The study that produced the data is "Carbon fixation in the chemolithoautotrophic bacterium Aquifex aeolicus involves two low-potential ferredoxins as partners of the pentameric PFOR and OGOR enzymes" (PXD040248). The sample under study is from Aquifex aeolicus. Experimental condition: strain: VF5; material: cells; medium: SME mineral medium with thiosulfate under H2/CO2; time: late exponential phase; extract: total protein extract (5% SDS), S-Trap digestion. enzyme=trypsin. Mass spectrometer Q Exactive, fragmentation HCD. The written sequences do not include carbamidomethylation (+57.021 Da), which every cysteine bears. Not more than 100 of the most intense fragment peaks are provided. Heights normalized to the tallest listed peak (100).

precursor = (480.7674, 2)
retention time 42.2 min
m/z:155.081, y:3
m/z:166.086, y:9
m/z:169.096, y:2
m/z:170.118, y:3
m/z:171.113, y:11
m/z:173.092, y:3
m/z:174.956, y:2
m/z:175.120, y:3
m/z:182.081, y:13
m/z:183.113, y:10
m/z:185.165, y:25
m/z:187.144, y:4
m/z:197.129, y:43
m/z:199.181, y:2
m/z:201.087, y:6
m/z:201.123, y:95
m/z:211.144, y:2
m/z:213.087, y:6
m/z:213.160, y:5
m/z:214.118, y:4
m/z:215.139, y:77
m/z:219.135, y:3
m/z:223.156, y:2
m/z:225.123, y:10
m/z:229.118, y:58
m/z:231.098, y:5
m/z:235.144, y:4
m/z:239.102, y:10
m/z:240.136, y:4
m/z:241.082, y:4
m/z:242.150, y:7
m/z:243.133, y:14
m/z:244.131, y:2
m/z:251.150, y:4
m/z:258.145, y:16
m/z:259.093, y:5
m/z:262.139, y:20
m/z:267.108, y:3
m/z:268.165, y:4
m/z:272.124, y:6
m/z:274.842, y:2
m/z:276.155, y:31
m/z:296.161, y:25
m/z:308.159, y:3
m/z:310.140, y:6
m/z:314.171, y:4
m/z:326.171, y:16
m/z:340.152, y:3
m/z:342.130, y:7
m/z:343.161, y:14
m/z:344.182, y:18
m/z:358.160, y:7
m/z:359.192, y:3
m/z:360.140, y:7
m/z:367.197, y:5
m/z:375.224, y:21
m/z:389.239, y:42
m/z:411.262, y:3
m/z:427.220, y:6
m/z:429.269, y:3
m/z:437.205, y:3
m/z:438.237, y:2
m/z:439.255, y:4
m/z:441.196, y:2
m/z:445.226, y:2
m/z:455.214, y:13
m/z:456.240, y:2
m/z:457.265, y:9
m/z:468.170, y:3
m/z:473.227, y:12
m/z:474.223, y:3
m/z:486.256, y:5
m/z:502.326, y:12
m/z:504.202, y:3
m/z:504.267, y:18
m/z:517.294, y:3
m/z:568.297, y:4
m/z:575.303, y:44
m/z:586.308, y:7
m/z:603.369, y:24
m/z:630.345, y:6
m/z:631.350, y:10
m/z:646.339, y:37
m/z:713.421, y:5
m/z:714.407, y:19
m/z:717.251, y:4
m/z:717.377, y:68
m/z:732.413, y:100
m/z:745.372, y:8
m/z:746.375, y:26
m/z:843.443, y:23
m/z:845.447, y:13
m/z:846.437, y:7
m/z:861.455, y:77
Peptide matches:
- VEETIIEK | 99%
Chemical formula: C42H73N9O16; Mass error: +2.8 ppm; Share of listed intensity explained: 44%; Source protein: 3-dehydroquinate synthase homolog (aq_1922, O67751); Protein's organism: Aquifex aeolicus; Neutral mass: 959.520 Da
What each peak is: y2 at 276.155, y3 at 389.239, y4 at 502.326, y5 at 603.369, y6 at 732.413, y7 at 861.455, b2 at 229.118, b3 at 358.160, y2-H2O at 258.145, y6-H2O at 714.407, y7-H2O at 843.443, b3-H2O at 340.152, b4-H2O at 441.196, a2 at 201.123, internal-ETI-H2O at 326.171, internal-EET-H2O at 342.130, internal-ETI at 344.182, internal-EET at 360.140, internal-ETII at 457.265, internal-EETI at 473.227